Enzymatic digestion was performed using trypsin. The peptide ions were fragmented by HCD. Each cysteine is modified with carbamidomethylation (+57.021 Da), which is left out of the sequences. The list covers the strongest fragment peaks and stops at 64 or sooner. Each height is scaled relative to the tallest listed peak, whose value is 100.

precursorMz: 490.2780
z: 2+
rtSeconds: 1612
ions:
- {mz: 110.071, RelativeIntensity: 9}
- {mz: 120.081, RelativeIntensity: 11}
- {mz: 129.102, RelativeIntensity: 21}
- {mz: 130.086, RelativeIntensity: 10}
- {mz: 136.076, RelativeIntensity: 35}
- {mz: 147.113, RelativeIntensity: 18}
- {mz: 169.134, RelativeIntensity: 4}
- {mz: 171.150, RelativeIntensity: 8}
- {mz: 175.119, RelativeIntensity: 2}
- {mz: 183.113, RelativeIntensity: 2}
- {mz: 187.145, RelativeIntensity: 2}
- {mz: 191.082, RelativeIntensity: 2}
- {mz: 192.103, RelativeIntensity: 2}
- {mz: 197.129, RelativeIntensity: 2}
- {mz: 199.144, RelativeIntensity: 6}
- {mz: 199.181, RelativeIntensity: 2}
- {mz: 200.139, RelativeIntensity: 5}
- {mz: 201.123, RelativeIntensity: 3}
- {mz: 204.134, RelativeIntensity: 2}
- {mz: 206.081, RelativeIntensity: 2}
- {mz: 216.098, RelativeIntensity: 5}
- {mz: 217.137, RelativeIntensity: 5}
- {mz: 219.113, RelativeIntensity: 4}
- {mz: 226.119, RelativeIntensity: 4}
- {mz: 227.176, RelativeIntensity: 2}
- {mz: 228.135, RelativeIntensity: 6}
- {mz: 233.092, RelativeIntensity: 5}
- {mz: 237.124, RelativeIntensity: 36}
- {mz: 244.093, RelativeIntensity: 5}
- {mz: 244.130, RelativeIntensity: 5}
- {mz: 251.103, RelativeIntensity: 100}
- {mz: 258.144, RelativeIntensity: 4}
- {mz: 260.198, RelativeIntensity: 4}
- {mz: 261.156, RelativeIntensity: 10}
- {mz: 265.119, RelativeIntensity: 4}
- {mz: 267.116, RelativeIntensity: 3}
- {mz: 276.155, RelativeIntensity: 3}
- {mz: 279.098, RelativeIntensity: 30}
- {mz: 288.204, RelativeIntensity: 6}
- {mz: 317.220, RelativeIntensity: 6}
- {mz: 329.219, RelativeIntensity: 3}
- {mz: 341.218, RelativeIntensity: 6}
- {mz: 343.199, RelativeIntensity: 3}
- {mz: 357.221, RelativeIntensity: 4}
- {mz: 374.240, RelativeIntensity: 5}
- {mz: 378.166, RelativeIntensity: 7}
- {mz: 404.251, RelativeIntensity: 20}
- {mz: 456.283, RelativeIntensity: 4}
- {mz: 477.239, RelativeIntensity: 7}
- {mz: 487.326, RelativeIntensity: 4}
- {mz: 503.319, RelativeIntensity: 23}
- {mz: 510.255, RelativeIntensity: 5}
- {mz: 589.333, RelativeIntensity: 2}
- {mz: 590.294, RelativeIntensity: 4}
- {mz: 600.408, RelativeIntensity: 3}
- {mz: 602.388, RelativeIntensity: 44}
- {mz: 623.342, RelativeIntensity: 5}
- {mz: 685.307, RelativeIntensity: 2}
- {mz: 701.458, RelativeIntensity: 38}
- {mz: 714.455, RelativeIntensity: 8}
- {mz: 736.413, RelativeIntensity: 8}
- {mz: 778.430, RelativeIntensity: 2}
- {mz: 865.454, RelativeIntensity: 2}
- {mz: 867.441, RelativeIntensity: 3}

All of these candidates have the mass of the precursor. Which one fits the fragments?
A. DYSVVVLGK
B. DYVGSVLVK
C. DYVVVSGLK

C, that is, DYVVVSGLK. Series b and y, matched ions: 5 for A, 5 for B and 10 for C.

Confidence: almost certain
Fragment assignments:
- 129.102: y1-H2O
- 130.086: y1-NH3
- 136.076: Y immonium
- 147.113: y1
- 171.150: VV-CO internal
- 199.144: VV internal
- 226.119: VSG-H2O internal
- 244.130: VSG internal
- 251.103: a2
- 258.144: SGL internal
- 260.198: y2
- 279.098: b2
- 317.220: y3
- 343.199: VVSG internal
- 378.166: b3
- 404.251: y4
- 477.239: b4
- 503.319: y5
- 602.388: y6
- 701.458: y7
Probable second peptide in the scan: TYNLLINK, 2+, precursor 489.79. Ions: y2 261.156, b2 265.119, y3 374.240, y4 487.326, y5 600.408, y6 714.455